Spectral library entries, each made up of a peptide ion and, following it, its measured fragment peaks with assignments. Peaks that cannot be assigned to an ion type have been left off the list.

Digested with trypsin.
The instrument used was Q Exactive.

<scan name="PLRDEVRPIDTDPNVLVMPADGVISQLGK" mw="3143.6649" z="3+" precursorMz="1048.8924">
<masses>101.0710 104.0530 129.1020 130.0860 141.1010 147.1120 169.0960 171.1120 173.1280 175.1180 183.1490 186.1220 201.1230 204.1340 211.1430 216.0970 242.1500 317.2190 367.2400 428.2510 433.7460 440.2110 445.2740 482.2710 523.3190 532.3070 553.2940 596.3270 611.3160 645.3940 704.3650 801.4820 859.4460 907.4680 915.9880 965.5200 1031.0420 1043.2260 1067.5560 1084.5959 1172.6030 1173.1000 1191.6350 1201.1030 1215.6379 1250.6460 1267.6630 1307.1810 1314.6970 1390.6770 1407.7120 1414.7209 1427.7889 1737.9490</masses>
<heights>8.8 5.7 27.9 7.6 4.2 18.1 5.7 4.7 5.6 5.8 4.7 9.4 4.4 48.9 6.1 8.8 5.1 8.0 6.5 5.2 7.4 9.6 9.6 13.7 4.2 36.5 6.3 52.3 17.6 8.7 100.0 21.3 10.7 4.5 19.5 33.3 40.0 8.9 5.6 46.9 14.8 27.1 7.4 8.0 21.7 9.6 4.2 6.2 6.2 4.7 17.2 5.8 6.3 46.8</heights>
<ann>"imm(Q)" "imm(M)" "y(1)-H2O" "y(1)-NH3" "int. PA-CO" "y(1)" "int. PA" "int. LG" "int. IS-CO" "b(3)-H2O^2+" "a(2)" "y(2)-H2O" "int. IS" "y(2)" "b(2)" "int. SQ" "int. QL" "y(3)" "b(3)" "y(4)-NH3" "b(7)^2+" "int. PADGV" "y(4)" "b(4)" "int. PNVLV" "y(5)" "int. PADGVI" "b(10)^2+" "b(5)" "y(6)" "b(12)^2+" "y(8)" "b(15)^2+" "b(16)-NH3^2+" "b(16)^2+" "b(17)^2+" "b(18)^2+" "precursor-NH3^3+" "y(11)-NH3" "y(11)" "b(21)^2+" "b(21)^2+ M+1" "b(10)" "b(22)^2+" "y(12)" "b(23)^2+" "y(24)^2+" "b(24)^2+" "y(13)" "b(12)-NH3" "b(12)" "b(26)^2+" "y(14)" "y(17)"</ann>
</scan>
Est. probability: 99%

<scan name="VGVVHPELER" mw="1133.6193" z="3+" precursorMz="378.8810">
<masses>102.0550 110.0710 112.0870 129.1020 157.0970 158.0910 175.1180 199.1070 209.1390 227.1020 237.1340 336.2040 381.6970 390.7030 393.2230 417.2450 440.2360 469.2280 518.2800 546.2860 626.3130 643.3400 780.3990 879.4680</masses>
<heights>3.3 96.5 4.4 38.6 20.1 4.9 39.4 2.2 11.0 4.2 12.4 2.0 2.3 10.2 17.3 11.7 2.0 2.0 8.5 9.5 2.6 100.0 10.9 6.1</heights>
<ann>"imm(E)" "imm(H)" "imm(R-NH3)" "a(2)" "b(2)" "y(1)-NH3" "y(1)" "int. PE-CO" "int. VH-CO" "int. PE" "int. VH" "int. VVH" "y(6)-H2O^2+" "y(6)^2+" "int. GVVH" "y(3)" "y(7)^2+" "int. PELE" "y(9)^2+" "y(4)" "y(5)-NH3" "y(5)" "y(6)" "y(7)"</ann>
</scan>
Est. probability: 99%

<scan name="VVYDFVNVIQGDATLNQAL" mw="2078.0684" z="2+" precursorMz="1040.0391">
<masses>101.0710 120.0810 132.1020 136.0750 171.1480 185.1280 199.1430 313.1880 314.1450 356.1910 361.1870 362.1710 378.1650 414.1950 426.1640 427.2290 428.2110 445.2380 457.2370 460.2530 477.2320 525.2310 558.3180 596.3060 606.2970 624.3010 723.3690 820.3830 837.4090 919.4590 936.4790 1012.5060 1030.5190 1049.5560</masses>
<heights>29.9 35.8 33.5 47.2 72.6 12.5 88.5 20.1 17.8 14.2 12.5 26.4 24.5 14.4 41.5 22.3 18.3 31.8 15.6 31.8 49.5 62.3 14.0 36.7 14.6 90.5 21.2 21.4 57.2 17.3 100.0 27.4 15.0 20.2</heights>
<ann>"imm(Q)" "imm(F)" "y(1)" "imm(Y)" "a(2)" "y(2)-H2O" "b(2)" "y(3)-H2O" "int. NQA" "int. LNQ" "int. FVN" "int. DFV" "int. VYD" "int. IQGD" "int. YDF" "y(4)-H2O" "y(4)-NH3" "y(4)" "int. TLNQ" "int. FVNV" "b(4)" "int. VYDF" "y(5)" "a(5)" "b(5)-H2O" "b(5)" "b(6)" "b(7)-NH3" "b(7)" "b(8)-NH3" "b(8)" "y(10)-H2O" "y(10)" "b(9)"</ann>
</scan>
Est. probability: 99%